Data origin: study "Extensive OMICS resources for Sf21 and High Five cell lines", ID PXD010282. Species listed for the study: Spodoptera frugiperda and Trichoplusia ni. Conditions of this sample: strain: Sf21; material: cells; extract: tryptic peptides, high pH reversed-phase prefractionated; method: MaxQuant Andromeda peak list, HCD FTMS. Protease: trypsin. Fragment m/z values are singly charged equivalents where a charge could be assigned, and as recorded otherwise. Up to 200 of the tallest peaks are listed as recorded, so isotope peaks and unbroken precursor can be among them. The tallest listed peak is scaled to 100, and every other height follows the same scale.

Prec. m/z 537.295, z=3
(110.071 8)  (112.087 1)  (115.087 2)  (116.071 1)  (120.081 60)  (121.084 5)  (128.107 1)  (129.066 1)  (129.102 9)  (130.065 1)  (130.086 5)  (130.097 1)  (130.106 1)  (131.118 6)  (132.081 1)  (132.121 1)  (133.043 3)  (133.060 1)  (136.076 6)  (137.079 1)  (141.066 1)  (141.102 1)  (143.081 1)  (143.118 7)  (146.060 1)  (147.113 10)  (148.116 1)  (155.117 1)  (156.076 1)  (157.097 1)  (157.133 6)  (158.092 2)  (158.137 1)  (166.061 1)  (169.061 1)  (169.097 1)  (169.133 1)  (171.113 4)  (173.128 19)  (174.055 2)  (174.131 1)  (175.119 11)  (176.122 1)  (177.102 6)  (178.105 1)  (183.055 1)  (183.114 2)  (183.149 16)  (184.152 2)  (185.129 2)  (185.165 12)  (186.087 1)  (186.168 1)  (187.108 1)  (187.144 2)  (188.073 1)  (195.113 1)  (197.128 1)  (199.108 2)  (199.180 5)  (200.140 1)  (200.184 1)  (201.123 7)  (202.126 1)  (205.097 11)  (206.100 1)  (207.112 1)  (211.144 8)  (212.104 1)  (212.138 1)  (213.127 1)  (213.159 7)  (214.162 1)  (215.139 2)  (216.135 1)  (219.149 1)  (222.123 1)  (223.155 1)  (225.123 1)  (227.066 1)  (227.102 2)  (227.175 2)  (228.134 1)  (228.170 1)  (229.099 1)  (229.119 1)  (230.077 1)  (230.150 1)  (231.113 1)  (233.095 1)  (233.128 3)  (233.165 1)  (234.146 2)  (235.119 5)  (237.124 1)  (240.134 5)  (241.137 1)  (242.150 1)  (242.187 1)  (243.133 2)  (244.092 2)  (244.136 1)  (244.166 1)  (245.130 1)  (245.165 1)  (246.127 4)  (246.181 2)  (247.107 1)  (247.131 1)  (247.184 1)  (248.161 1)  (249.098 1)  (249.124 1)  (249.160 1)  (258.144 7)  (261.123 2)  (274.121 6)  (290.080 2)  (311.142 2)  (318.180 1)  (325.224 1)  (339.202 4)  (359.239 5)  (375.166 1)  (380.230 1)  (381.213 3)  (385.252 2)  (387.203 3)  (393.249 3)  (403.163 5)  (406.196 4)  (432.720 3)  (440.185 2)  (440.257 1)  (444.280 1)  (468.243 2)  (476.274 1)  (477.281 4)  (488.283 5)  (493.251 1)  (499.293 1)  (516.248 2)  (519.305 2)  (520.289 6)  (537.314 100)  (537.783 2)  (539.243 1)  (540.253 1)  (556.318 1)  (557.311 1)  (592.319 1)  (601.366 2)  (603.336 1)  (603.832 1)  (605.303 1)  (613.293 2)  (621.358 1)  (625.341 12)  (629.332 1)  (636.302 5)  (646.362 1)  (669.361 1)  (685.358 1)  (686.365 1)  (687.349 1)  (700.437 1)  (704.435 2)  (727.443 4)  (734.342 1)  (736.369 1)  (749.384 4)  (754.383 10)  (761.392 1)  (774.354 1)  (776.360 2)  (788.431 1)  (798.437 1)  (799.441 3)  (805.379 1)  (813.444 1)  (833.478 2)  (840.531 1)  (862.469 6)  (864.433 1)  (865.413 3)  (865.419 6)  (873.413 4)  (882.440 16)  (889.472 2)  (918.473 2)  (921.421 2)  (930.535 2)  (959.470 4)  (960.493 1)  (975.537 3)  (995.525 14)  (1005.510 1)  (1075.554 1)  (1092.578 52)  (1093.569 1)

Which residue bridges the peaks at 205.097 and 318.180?
The interval measures 113.083 and matches leucine or isoleucine (L/I), residue mass 113.084.

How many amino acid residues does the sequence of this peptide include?
Residue count: 14.

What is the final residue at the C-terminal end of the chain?
Arginine, written R.

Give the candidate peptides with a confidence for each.
FGLSLPLQEHEALR
Certainty: confident, 99%

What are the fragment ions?
immonium H (110.071) | immonium R-NH3 (112.087) | immonium F (120.081) | immonium F M+1 (121.084) | internal GL-CO (143.118) | internal AL-CO (157.133) | y1-NH3 (158.092) | internal AL-CO M+1 (158.137) | internal GL (171.113) | internal LS-CO (173.128) | internal LS-CO M+1 (174.131) | y1 (175.119) | y1 M+1 (176.122) | a2 (177.102) | a2 M+1 (178.105) | internal LS-H2O (183.114) | internal LP-CO (183.149) | internal LP-CO M+1 (184.152) | internal AL (185.129) | internal LS (201.123) | internal LS M+1 (202.126) | b2 (205.097) | b2 M+1 (206.100) | internal LP (211.144) | internal GLS-H2O (240.134) | internal GLS-H2O M+1 (241.137) | internal LQ (242.150) | internal GLS (258.144) | b3 (318.180) | internal PLQ (339.202) | y3 (359.239) | b4-H2O (387.203) | y7-H2O++ (432.720) | internal PLQE (468.243) | y4 (488.283) | y10++ (603.336) | internal PLQEH (605.303) | y5 (625.341) | internal PLQEHE (734.342) | y6-H2O (736.369) | y6 (754.383) | y7-H2O (864.433) | y7-NH3 (865.419) | y7 (882.440) | y8 (995.525) | y9-NH3 (1075.554) | y9 (1092.578)

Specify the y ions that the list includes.
y1, y3, y4, y5, y6, y7, y8, y9 and y10.

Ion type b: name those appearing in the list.
b2 and b3.